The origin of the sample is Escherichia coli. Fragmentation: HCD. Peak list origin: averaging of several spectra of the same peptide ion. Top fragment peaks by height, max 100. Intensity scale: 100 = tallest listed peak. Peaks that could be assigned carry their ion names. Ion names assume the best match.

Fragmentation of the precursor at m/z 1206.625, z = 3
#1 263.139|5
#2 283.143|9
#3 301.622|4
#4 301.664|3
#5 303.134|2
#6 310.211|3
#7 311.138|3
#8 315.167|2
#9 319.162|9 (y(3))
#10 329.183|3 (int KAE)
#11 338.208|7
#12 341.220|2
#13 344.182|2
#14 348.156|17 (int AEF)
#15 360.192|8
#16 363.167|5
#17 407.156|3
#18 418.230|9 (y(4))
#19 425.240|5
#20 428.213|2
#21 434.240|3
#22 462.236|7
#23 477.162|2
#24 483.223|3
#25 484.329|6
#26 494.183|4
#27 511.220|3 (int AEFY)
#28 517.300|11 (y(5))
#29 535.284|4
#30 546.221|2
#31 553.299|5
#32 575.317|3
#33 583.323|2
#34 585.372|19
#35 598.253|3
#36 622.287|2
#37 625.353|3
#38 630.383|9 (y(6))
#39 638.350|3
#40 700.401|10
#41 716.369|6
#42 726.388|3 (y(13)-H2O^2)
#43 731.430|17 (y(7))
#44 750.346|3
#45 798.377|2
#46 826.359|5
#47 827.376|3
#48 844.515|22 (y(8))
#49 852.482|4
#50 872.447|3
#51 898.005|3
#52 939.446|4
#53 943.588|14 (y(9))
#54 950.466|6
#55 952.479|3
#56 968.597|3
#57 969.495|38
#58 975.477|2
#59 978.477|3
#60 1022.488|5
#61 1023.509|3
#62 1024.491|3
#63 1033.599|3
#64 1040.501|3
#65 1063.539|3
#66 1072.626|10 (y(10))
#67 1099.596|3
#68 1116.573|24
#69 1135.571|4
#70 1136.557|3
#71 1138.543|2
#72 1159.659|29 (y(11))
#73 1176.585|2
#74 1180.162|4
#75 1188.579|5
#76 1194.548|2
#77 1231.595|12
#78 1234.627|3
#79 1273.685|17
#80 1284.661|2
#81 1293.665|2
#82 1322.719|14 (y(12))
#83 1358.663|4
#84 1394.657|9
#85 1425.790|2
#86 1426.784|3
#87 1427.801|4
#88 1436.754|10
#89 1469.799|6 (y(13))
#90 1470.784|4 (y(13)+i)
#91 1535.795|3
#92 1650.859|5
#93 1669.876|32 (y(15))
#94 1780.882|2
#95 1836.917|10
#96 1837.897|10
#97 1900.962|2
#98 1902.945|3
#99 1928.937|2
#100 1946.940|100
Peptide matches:
1) PLAVELDHDKVMNMQVKAEFYSEVLTIVVDGK | high, 90%
PTMs: none
Formula: C162H261N39O50S2
Monoisotopic mass: 3616.8521 Da